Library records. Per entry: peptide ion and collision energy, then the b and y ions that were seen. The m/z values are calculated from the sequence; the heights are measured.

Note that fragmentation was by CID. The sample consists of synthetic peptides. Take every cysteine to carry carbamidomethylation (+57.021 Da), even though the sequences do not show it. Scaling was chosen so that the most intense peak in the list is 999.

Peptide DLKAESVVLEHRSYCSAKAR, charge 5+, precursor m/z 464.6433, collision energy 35
149.101 1 y4^3+
175.119 29 y1
178.112 1 y5^3+
179.110 2 b3^2+
187.629 19 y3^2+
214.629 4 b4^2+
223.148 3 y4^2+
229.118 51 b2
231.455 9 y6^3+
246.156 10 y2
266.664 7 y5^2+
279.150 22 b5^2+
322.666 54 b6^2+
346.679 11 y6^2+
357.213 17 b3
366.854 32 y9^3+
372.200 26 b7^2+
374.251 23 y3
421.735 69 b8^2+
428.211 36 y7^2+
428.250 36 b4
445.288 93 y4
455.554 349 y11^3+
471.727 23 y8^2+
478.277 25 b9^2+
493.249 999 y12^3+
532.320 49 y5
542.798 28 b10^2+
543.286 32 b14^3+
549.777 42 y9^2+
557.293 123 b5
559.295 435 y14^3+
588.305 73 y15^3+
596.630 14 b15^3+
611.327 44 b11^2+
618.307 96 y10^2+
625.640 27 b16^3+
631.320 22 y16^3+
644.325 317 b6
649.319 18 b17^3+
682.828 45 y11^2+
689.378 6 b12^2+
692.351 11 y6
715.697 9 b19^3+
735.392 4 y19^3+
739.370 25 y12^2+
743.393 252 b7
788.904 7 y13^2+
814.426 3 b14^2+
838.438 1 y14^2+
842.462 33 b8
855.414 1 y7
881.954 1 y15^2+
894.441 1 b15^2+
942.446 1 y8
946.476 1 y16^2+
955.546 3 b9
973.475 1 b17^2+
981.994 1 y17^2+
1073.042 1 b19^2+
1084.589 4 b10
1102.584 1 y19^2+

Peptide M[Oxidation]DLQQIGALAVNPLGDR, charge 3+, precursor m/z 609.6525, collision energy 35
175.119 40 y1
263.070 21 b2
279.156 63 y5^2+
290.146 45 y2
336.177 111 y6^2+
347.167 93 y3
376.154 58 b3
385.711 117 y7^2+
421.230 91 y8^2+
460.251 104 y4
477.772 107 y9^2+
504.212 63 b4
541.801 105 y11^2+
557.304 696 y5
598.343 303 y12^2+
632.271 100 b5
662.373 26 y13^2+
671.347 999 y6
726.402 32 y14^2+
745.355 208 b6
770.416 922 y7
802.376 68 b7
840.457 45 y16^2+
841.453 384 y8
873.413 357 b8
954.537 45 y9
986.498 118 b9
1025.574 19 y10
1057.535 120 b10
1082.595 15 y11
1156.603 48 b11
1195.679 2 y12
1270.646 22 b12

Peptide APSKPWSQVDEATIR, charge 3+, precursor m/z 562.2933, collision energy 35
169.097 47 b2
175.119 16 y1
195.129 3 y3^2+
241.142 5 b5^2+
256.129 25 b3
288.203 29 y2
295.169 21 y5^2+
334.182 11 b6^2+
352.682 32 y6^2+
377.698 21 b7^2+
384.224 113 b4
389.251 178 y3
402.217 56 y7^2+
441.727 226 b8^2+
460.288 301 y4
466.246 45 y8^2+
481.277 15 b5
491.261 378 b9^2+
509.762 45 y9^2+
548.775 309 b10^2+
589.330 269 y5
602.801 6 y10^2+
613.296 96 b11^2+
648.815 69 b12^2+
651.328 136 y11^2+
667.356 86 b6
699.338 34 b13^2+
704.357 986 y6
715.375 86 y12^2+
754.388 80 b7
758.891 999 y13^2+
803.426 365 y7
807.418 185 y14^2+
882.447 151 b8
931.484 14 y8
981.515 57 b9
1018.516 9 y9
1096.542 10 b10
1204.596 1 y10
1301.648 10 y11

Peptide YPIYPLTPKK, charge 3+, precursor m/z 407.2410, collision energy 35
138.108 1 y2^2+
147.113 98 y1
186.634 112 y3^2+
237.158 34 y4^2+
261.123 142 b2
275.208 17 y2
342.226 112 y6^2+
372.261 367 y3
374.207 125 b3
423.758 105 y7^2+
473.308 223 y4
480.300 274 y8^2+
528.826 999 y9^2+
537.271 103 b4
537.305 103 b9^2+
586.392 186 y5
634.324 129 b5
683.445 203 y6
747.408 145 b6
846.508 29 y7
848.455 18 b7
959.592 2 y8

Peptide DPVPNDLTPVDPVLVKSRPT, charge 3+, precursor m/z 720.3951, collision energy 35
213.087 8 b2
217.118 6 y2
312.155 80 b3
344.211 6 y6^2+
373.219 6 y3
400.753 8 y7^2+
409.208 7 b4
450.287 3 y8^2+
460.251 15 y4
498.814 109 y9^2+
523.251 13 b5
556.327 16 y10^2+
588.346 32 y5
638.278 21 b6
654.388 126 y12^2+
687.415 35 y6
704.912 155 y13^2+
751.362 44 b7
761.454 76 y14^2+
800.499 24 y7
818.967 51 y15^2+
850.467 10 b16^2+
852.410 47 b8
875.989 25 y16^2+
899.567 6 y8
924.515 999 y17^2+
949.463 7 b9
972.033 18 b18^2+
974.049 26 y18^2+
996.620 41 y9
1020.560 14 b19^2+
1022.576 2 y19^2+
1048.531 6 b10
1111.647 8 y10
1163.558 19 b11
1210.715 5 y11
1260.611 5 b12
1307.768 14 y12
1359.679 2 b13
1408.816 7 y13
1472.763 1 b14
1521.900 1 y14
1571.832 1 b15

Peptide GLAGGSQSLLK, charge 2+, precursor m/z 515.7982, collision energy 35
147.113 12 y1
171.113 123 b2
242.150 127 b3
260.197 83 y2
294.689 1 y5^2+
299.171 64 b4
338.205 3 y6^2+
356.193 49 b5
366.716 8 y7^2+
373.281 28 y3
395.227 9 y8^2+
430.745 999 y9^2+
443.225 27 b6
460.313 87 y4
487.287 19 y10^2+
571.283 36 b7
588.372 81 y5
658.315 16 b8
675.404 124 y6
732.425 253 y7
771.400 97 b9
789.446 584 y8
860.484 508 y9
884.484 169 b10

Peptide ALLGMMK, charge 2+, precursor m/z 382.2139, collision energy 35
147.113 37 y1
185.128 312 b2
278.153 24 y2
290.153 38 y5^2+
298.213 88 b3
346.695 39 y6^2+
355.234 37 b4
409.194 15 y3
466.215 223 y4
486.274 17 b5
579.299 999 y5
617.315 28 b6
692.383 14 y6

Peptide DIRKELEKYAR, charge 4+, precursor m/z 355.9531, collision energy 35
171.776 4 b4^3+
175.119 138 y1
179.776 1 y4^3+
193.113 18 b3^2+
205.113 360 y3^2+
229.118 75 b2
246.156 617 y2
257.161 16 b4^2+
260.485 139 y6^3+
269.161 180 y4^2+
295.499 14 b7^3+
303.499 12 y7^3+
321.682 131 b5^2+
333.682 80 y5^2+
338.198 48 b8^3+
378.224 72 b6^2+
385.219 143 b3
390.224 264 y6^2+
392.552 382 b9^3+
398.231 999 y9^3+
409.219 626 y3
416.231 49 b10^3+
435.926 262 y10^3+
442.745 308 b7^2+
454.745 131 y7^2+
506.793 328 b8^2+
513.314 85 b4
518.793 40 y8^2+
537.314 94 y4
588.325 6 b9^2+
596.844 11 y9^2+
642.357 18 b5
666.357 17 y5
755.441 12 b6
779.441 8 y6
884.484 10 b7
908.484 1 y7

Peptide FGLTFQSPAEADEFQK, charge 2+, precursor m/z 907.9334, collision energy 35
275.171 16 y2
318.181 25 b3
419.229 73 b4
422.240 75 y3
551.282 110 y4
561.259 28 y10^2+
566.297 95 b5
625.288 34 y11^2+
666.309 163 y5
694.356 199 b6
698.823 20 y12^2+
737.346 235 y6
749.346 126 y13^2+
781.388 193 b7
805.888 83 y14^2+
834.399 26 y15^2+
866.389 122 y7
878.441 110 b8
937.426 39 y8
949.478 32 b9
1034.479 998 y9
1078.520 106 b10
1121.511 999 y10
1149.557 71 b11
1249.570 264 y11
1264.584 83 b12
1393.627 57 b13
1396.638 228 y12
1497.686 68 y13
1540.695 37 b14
1667.791 2 y15
1668.754 75 b15

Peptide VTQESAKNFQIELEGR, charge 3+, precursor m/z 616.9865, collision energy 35
175.119 3 y1
201.123 75 b2
232.140 115 y2
237.637 12 y4^2+
302.158 23 y5^2+
329.182 68 b3
358.701 212 y6^2+
361.183 199 y3
372.698 34 b7^2+
422.730 74 y7^2+
429.719 77 b8^2+
458.225 158 b4
474.267 525 y4
496.264 112 y8^2+
503.254 209 b9^2+
545.257 133 b5
553.285 139 y9^2+
567.283 714 b10^2+
603.310 963 y5
623.825 105 b11^2+
652.852 357 y11^2+
688.346 560 b12^2+
696.367 557 y12^2+
716.394 971 y6
744.389 169 b7
744.888 169 b13^2+
760.889 692 y13^2+
809.410 269 b14^2+
824.918 999 y14^2+
837.920 30 b15^2+
844.452 179 y7
858.432 77 b8
875.442 120 y15^2+
991.521 48 y8
1005.500 111 b9
1105.564 26 y9
1133.559 160 b10
1233.659 9 y10
1246.643 37 b11

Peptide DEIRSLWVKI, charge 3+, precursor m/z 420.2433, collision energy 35
132.102 15 y1
180.136 4 y3^2+
245.077 260 b2
257.635 25 b4^2+
260.197 30 y2
273.176 163 y4^2+
301.151 17 b5^2+
329.718 18 y5^2+
357.693 275 b6^2+
358.161 275 b3
359.265 170 y3
373.234 8 y6^2+
450.732 62 b7^2+
451.285 202 y7^2+
500.267 43 b8^2+
507.827 999 y8^2+
514.262 26 b4
545.345 601 y4
564.314 44 b9^2+
572.348 27 y9^2+
601.294 51 b5
658.429 7 y5
714.378 85 b6
745.461 8 y6
900.457 5 b7
901.562 3 y7
999.526 15 b8

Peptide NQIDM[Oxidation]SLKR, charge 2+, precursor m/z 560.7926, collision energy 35
175.119 117 y1
243.109 530 b2
252.169 13 y4^2+
303.214 87 y2
325.686 17 y5^2+
356.193 274 b3
383.200 15 y6^2+
416.298 55 y3
439.742 199 y7^2+
471.220 242 b4
473.737 21 b8^2+
503.330 262 y4
503.771 262 y8^2+
618.255 22 b5
650.365 567 y5
705.287 29 b6
765.392 832 y6
818.371 70 b7
878.476 999 y7
946.466 53 b8
1006.535 4 y8